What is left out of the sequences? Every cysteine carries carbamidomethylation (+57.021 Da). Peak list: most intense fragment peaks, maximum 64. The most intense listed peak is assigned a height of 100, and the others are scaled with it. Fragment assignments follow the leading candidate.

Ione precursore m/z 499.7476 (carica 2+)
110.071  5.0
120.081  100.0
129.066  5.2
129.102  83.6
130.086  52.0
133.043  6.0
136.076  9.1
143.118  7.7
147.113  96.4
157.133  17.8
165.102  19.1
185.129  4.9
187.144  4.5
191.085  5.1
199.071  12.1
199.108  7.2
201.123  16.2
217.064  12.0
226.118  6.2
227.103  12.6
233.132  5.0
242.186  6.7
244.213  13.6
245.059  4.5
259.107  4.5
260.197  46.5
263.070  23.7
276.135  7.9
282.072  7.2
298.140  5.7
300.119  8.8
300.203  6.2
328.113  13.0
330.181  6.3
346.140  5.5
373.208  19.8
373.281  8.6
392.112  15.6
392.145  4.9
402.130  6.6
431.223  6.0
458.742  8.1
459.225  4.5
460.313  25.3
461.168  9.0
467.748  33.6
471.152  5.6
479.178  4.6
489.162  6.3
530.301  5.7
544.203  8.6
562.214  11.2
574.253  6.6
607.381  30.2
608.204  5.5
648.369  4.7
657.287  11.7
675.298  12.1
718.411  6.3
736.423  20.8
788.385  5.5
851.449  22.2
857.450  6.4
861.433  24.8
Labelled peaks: 147.113: y1 | 260.197: y2 | 373.281: y3 | 460.313: y4 | 607.381: y5 | 736.423: y6 | 851.449: y7 | 263.070: b2 | 392.112: b3 | 129.102: y1-H2O | 130.086: y1-NH3 | 242.186: y2-H2O | 718.411: y6-H2O | 199.071: b2-CH4SO | 245.059: b2-H2O | 328.113: b3-CH4SO | 562.214: b5-CH4SO | 608.204: b5-H2O | 675.298: b6-CH4SO | 788.385: b7-CH4SO | 467.748: precursor-CH4SO++ | 201.123: int(SI) | 392.145: int(DEF) | 479.178: int(DEFS) | 120.081: imm F
Sequence: M(+15.99)DEFSIIK (confidence 99%)
Mods: oxidation on M1 | Chemical formula: C44H71N9O15S | Mass error: +1.6 ppm | Bond coverage: 7 of 7 | From protein: Ribosomal protein L23A, putative (EHI_182850, C4LV64) | Location: 36-43

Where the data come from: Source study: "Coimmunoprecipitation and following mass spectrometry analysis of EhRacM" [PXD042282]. Sample: Entamoeba histolytica HM-1:IMSS. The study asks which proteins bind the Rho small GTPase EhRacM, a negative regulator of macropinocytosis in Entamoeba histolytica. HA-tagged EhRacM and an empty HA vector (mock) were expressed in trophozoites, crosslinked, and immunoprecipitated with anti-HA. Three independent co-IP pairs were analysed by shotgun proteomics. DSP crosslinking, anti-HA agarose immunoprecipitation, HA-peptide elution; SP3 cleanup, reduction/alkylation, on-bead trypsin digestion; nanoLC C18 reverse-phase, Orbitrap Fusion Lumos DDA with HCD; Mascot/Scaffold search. Sample details: strain: HM-1:IMSS; material: trophozoites; genotype: HA-EhRacM overexpression; treatment: DSP crosslinking; medium: BIS medium; extract: anti-HA co-immunoprecipitation eluate. Digested with trypsin. The experiment used Orbitrap Fusion Lumos as its mass spectrometer.